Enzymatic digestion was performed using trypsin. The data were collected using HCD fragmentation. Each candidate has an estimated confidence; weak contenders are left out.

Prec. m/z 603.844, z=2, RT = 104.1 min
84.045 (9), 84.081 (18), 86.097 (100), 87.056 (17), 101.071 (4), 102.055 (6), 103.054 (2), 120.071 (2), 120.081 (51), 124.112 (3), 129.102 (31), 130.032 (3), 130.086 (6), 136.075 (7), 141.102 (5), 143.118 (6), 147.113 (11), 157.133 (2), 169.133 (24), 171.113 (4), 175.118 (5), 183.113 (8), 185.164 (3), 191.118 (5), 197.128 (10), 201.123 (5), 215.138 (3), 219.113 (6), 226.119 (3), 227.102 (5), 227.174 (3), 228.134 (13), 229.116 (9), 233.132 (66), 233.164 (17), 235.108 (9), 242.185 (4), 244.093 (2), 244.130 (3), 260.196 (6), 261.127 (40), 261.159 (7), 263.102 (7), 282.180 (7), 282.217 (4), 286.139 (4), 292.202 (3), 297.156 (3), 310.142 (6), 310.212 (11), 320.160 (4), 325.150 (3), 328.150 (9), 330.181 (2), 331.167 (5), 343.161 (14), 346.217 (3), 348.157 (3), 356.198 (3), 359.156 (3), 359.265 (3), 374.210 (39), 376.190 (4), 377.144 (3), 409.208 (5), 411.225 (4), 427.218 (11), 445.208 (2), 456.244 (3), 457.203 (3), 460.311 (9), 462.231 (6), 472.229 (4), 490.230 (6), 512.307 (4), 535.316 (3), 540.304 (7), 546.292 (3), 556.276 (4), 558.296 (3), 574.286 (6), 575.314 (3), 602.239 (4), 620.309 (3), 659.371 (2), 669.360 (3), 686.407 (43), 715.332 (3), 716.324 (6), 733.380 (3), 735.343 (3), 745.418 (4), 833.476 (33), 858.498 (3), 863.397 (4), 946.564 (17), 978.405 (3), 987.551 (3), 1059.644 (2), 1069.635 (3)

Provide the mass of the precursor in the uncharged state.
By the relation M = (m/z − 1.00728) × 2, M is 1205.673 Da.

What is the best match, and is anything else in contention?
1) M[Oxidation]LLFPETVIK 0.99

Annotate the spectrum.
84.045  imm. E-H2O
84.081  imm. K-NH3
86.097  imm. L/I
102.055  imm. E
120.081  imm. F
129.102  y_1-H2O
130.086  y_1-NH3
147.113  y_1
183.113  TV-H2O internal
197.128  b_2-CH4SO
201.123  TV internal
227.102  PE internal
227.174  LL internal
233.132  a_2
233.164  LF-CO internal
242.185  y_2-H2O
260.196  y_2
261.127  b_2
261.159  LF internal
310.142  PET-H2O internal
310.212  b_3-CH4SO
328.150  PET internal
346.217  a_3
356.198  b_3-H2O
359.265  y_3
374.210  b_3
427.218  PETV internal
460.311  y_4
540.304  PETVI internal
686.407  y_6
833.476  y_7
946.564  y_8
1059.644  y_9

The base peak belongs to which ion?
m/z 86.097, ion imm. L/I, the immonium ion of leucine or isoleucine.

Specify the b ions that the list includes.
b2 and b3.